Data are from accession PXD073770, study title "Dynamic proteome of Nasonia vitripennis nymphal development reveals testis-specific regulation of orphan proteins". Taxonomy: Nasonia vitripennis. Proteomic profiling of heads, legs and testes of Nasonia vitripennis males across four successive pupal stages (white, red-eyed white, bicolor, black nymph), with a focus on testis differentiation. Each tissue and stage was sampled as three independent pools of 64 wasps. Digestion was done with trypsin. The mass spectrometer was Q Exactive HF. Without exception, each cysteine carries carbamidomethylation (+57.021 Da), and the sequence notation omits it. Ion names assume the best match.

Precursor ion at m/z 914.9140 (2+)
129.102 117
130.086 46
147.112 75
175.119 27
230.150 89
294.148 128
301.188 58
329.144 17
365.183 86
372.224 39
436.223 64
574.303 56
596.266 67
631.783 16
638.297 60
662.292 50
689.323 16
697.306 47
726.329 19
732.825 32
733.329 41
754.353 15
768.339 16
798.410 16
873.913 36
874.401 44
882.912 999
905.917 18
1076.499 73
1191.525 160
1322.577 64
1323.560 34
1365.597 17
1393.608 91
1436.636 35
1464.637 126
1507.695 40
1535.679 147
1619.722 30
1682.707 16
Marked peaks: y1-H2O 129.102, y1-NH3 130.086, y1 147.112, y2-CH4SO 230.150, y2 294.148, y3-CH4SO 301.188, int AEQ 329.144, y3 365.183, y4-CH4SO 372.224, y4 436.223, y6-CH4SO 574.303, b10²⁺ 596.266, y6 638.297, y7-CH4SO 689.323, b12²⁺ 697.306, b13²⁺ 732.825, b13²⁺+i 733.329, b14²⁺ 768.339, b7 798.410, p-CH4SO²⁺ 882.912, p-H2O²⁺ 905.917, b9 1076.499, b10 1191.525, b11 1322.577, b12 1393.608, a13 1436.636, b13 1464.637, b14 1535.679, b15 1682.707
Sequence: LAEQAERYDDMAAAM[Oxidation]K
ID confidence: confident, 99%
Molecular formula: C75H121N21O28S2
Error: +0.2 ppm
Intensity explained: 90%
Bond coverage: 8 of 15
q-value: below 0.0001
Measured neutral mass: 1827.813 Da
Residues whose order the peaks leave open: L1-R7, Y8-D9